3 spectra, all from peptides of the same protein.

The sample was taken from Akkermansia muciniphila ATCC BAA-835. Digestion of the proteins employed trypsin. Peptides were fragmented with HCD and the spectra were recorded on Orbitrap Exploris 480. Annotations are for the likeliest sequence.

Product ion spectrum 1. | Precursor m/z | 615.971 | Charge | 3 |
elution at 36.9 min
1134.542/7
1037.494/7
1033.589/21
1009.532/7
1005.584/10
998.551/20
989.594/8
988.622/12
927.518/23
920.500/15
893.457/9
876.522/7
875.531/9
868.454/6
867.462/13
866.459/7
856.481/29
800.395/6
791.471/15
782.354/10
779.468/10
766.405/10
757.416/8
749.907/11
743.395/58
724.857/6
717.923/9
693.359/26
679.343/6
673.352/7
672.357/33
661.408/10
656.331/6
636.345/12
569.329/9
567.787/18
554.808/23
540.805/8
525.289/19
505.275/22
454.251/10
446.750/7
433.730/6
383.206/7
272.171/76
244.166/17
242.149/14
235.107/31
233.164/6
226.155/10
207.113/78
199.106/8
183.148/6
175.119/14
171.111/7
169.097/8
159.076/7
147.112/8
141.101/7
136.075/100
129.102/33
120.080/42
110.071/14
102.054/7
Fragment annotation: 175.119 = y1, 454.251 = y4, 525.289 = y5, 672.357 = y6, 743.395 = y7, 856.481 = y8, 927.518 = y9, 998.551 = y10, 235.107 = b2, 207.113 = a2, 102.054 = imm. E, 110.071 = imm. H, 120.080 = imm. F, 136.075 = imm. Y
Putative peptide: YAYSESFAAIAFAAHAR [very strong]

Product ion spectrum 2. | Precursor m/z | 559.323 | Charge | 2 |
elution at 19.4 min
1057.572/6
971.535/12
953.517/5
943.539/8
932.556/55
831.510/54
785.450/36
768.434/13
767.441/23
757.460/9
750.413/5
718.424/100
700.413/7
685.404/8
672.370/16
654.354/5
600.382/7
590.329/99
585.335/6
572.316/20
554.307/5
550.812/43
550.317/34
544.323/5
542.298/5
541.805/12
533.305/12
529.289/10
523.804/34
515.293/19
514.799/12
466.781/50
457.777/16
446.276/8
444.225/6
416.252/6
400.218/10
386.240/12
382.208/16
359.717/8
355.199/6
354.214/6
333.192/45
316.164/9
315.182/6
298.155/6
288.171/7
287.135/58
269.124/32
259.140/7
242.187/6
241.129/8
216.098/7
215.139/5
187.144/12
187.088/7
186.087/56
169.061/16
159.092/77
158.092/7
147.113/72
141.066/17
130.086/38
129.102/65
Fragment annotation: 147.113 = y1, 333.192 = y2, 446.276 = y3, 533.305 = y4, 590.329 = y5, 718.424 = y6, 359.717 = y6^2, 831.510 = y7, 932.556 = y8, 466.781 = y8^2, 523.804 = y9^2, 186.087 = b2, 287.135 = b3, 400.218 = b4, 585.335 = b6, 672.370 = b7, 785.450 = b8, 971.535 = b9, 129.102 = y1-18, 130.086 = y1-17, 315.182 = y2-18, 316.164 = y2-17, 515.293 = y4-18, 572.316 = y5-18, 700.413 = y6-18, 457.777 = y8-18^2, 514.799 = y9-18^2, 169.061 = b2-17, 269.124 = b3-18, 382.208 = b4-18, 654.354 = b7-18, 767.441 = b8-18, 953.517 = b9-18, 158.092 = a2, 259.140 = a3, 757.460 = a8, 943.539 = a9, 550.317 = parent-18^2, 550.812 = parent-17^2, 187.144 = TL-28 internal, 215.139 = TL internal, 216.098 = NT internal, 242.187 = LK internal, 386.240 = LKGS internal, 444.225 = GSLW internal, 159.092 = imm. W
Putative peptide: ANTLKGSLWK [very strong]

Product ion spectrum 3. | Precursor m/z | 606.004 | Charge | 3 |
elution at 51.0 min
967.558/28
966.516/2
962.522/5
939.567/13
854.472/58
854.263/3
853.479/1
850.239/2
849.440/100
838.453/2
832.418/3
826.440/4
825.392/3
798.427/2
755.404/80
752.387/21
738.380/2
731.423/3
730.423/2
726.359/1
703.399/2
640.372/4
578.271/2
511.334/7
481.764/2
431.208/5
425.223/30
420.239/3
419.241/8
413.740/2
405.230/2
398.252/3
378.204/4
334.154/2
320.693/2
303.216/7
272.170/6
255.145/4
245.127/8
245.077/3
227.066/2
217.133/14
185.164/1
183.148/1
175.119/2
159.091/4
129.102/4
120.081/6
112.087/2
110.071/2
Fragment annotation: 175.119 = y1, 272.170 = y2, 419.241 = y3, 752.387 = y5, 849.440 = y6, 425.223 = y6^2, 962.522 = y7, 481.764 = y7^2, 398.252 = b3, 511.334 = b4, 640.372 = b5, 320.693 = b5^2, 755.404 = b6, 378.204 = b6^2, 854.472 = b7, 967.558 = b8, 255.145 = y2-17, 832.418 = y6-17, 738.380 = b6-17, 939.567 = a8, 217.133 = PF-28 internal, 227.066 = ED-18 internal, 245.077 = ED internal, 245.127 = PF internal, 334.154 = FW internal, 431.208 = PFW internal, 112.087 = imm. R-17, 120.081 = imm. F, 159.091 = imm. W
Putative peptide: RQLLEDVLPFWFPR [very strong]

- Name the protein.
  N-acylglucosamine 2-epimerase (Amuc_1947, B2UNP4).

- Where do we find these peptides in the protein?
  RQLLEDVLPFWFPR (16-29), YAYSESFAAIAFAAHAR (117-133), ANTLKGSLWK (365-374).

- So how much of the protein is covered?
  That is 41 of 393 residues, so 10%.